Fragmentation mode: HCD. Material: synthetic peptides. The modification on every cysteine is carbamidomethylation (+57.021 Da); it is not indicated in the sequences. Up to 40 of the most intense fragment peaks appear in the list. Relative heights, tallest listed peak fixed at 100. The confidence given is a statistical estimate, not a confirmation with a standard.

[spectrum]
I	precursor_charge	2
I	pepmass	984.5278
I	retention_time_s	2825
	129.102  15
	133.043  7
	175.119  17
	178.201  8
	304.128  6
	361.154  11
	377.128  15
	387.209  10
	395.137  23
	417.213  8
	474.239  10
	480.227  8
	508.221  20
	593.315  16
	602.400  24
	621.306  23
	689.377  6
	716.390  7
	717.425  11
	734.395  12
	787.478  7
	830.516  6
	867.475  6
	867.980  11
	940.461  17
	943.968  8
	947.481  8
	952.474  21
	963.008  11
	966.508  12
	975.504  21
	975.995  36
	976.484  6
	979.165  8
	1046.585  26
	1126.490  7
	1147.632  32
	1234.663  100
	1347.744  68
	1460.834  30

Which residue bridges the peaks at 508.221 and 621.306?
The spacing comes out at 113.085. That corresponds to leucine or isoleucine (L/I), residue mass 113.084.

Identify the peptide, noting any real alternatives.
FSCLLLSTSEIDLSVKR [firm, 99%]

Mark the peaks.
- 1234.663: y11+
- 1347.744: y12+
- 1147.632: y10+
- 1460.834: y13+
- 1046.585: y9+
- 602.400: y5+
- 621.306: b5+
- 395.137: b3+
- 508.221: b4+
- 175.119: y1+
- 593.315: a5+
- 377.128: b3-H2O+
- 734.395: b6+
- 867.980: y15++ M+1
- 717.425: y6+
- 361.154: int SCL
- 387.209: int CLL
- 474.239: int SCLL
- 480.227: a4+
- 133.043: imm. C(cam)
- 867.475: y15++
- 830.516: y7+

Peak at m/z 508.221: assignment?
m/z 508.221 is labelled b4+, which refers to the first 4 residues (FSCL), charge 1+.

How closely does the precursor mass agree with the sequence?
The calculated m/z equals 984.5272; accordingly, the error equals +0.7 ppm.

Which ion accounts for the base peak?
m/z 1234.663: y11+, the last 11 residues (STSEIDLSVKR), charge 1+.